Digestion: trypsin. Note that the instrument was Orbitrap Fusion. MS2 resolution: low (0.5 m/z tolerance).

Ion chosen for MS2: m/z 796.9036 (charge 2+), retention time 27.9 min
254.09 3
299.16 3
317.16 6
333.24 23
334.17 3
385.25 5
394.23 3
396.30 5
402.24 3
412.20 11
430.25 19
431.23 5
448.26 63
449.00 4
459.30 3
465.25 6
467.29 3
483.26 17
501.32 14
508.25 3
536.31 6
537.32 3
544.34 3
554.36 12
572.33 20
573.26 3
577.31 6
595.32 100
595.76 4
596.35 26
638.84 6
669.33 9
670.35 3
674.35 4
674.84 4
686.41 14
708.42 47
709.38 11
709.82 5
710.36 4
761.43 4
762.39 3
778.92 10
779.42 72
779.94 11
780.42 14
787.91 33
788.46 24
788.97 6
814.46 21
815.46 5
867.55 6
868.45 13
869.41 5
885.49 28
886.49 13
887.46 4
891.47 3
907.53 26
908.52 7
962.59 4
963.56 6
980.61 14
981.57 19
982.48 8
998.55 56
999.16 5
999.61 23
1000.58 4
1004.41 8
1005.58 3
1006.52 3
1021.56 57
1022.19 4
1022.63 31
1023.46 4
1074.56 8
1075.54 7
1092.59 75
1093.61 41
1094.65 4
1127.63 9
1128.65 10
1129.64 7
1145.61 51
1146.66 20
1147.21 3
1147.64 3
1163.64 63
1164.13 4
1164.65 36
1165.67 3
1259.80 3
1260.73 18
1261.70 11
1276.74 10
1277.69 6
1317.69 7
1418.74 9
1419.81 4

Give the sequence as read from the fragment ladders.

Precursor neutral mass is 1591.793 Da (m/z 796.9036, charge state 2+).

y series, C-terminal end first, starting from the mass of water plus a proton (19.018):
y? 333.24: +314.22 = maybe K/Q + W; order not shown
y? 448.26: +115.02 = D
y? 595.32: +147.06 = F
y? 708.42: +113.10 = L/I
y? 779.42: +71.00 = A
y? 907.53: +128.11 = K/Q
y? 1021.56: +114.03 = N
y? 1092.59: +71.03 = A
y? 1163.64: +71.05 = A
y? 1276.74: +113.10 = L/I
From the last y ion to the intact peptide (MH+): 316.06 = residues not identified by this step

b series (read from the N-terminus; start 1.007, a proton):
b? 317.16: +316.15 = residues not identified by this step
b? 430.25: +113.09 = L/I
b? 501.32: +71.07 = A
b? 572.33: +71.01 = A
b? 686.41: +114.08 = N
b? 814.46: +128.05 = K/Q
b? 885.49: +71.03 = A
b? 998.55: +113.06 = L/I
b? 1145.61: +147.06 = F
b? 1260.73: +115.12 = D
b? 1317.69: +56.96 = G
From the last b ion to the whole peptide (MH+ - H2O): 257.10 = maybe A + W, or E + K/Q, or R + T; order not shown

That gives {316.15}LAAN(K/Q)ALFDG{257.10}; these steps do not settle the rest. Each L may be isoleucine.

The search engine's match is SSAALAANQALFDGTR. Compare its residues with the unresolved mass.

316.15 Da is SSAA, whose residues add up to 316.138.
257.10 Da is TR, whose residues add up to 257.149.
The peptide's calculated mass is 1591.795 Da.

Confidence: confident, 99%
Assigned peaks: 299.16 -> b4-H2O | 317.16 -> b4 | 333.24 -> y3 | 402.24 -> a5 | 412.20 -> b5-H2O | 430.25 -> b5 | 448.26 -> y4 | 483.26 -> b6-H2O | 501.32 -> b6 | 544.34 -> a7 | 554.36 -> b7-H2O | 572.33 -> b7 | 573.26 -> b7 M+1 | 577.31 -> y5-H2O | 595.32 -> y5 | 638.84 -> y12^2+ | 669.33 -> b8-NH3 | 670.35 -> b8-NH3 M+1 | 686.41 -> b8 | 708.42 -> y6 | 709.38 -> y6 M+1 | 761.43 -> y7-H2O | 779.42 -> y7 | 787.91 -> p-H2O^2+ | 814.46 -> b9 | 815.46 -> b9 M+1 | 867.55 -> b10-H2O | 868.45 -> b10-NH3 | 869.41 -> b10-NH3 M+1 | 885.49 -> b10 | 886.49 -> b10 M+1 | 907.53 -> y8 | 908.52 -> y8 M+1 | 980.61 -> b11-H2O | 981.57 -> b11-NH3 | 982.48 -> b11-NH3 M+1 | 998.55 -> b11 | 1021.56 -> y9 | 1074.56 -> y10-H2O | 1092.59 -> y10 | 1093.61 -> y10 M+1 | 1127.63 -> b12-H2O | 1128.65 -> b12-NH3 | 1129.64 -> b12-NH3 M+1 | 1145.61 -> b12 | 1146.66 -> b12 M+1 | 1163.64 -> y11 | 1260.73 -> b13 | 1261.70 -> b13 M+1 | 1276.74 -> y12 | 1277.69 -> y12 M+1 | 1317.69 -> b14 | 1418.74 -> y14 or b15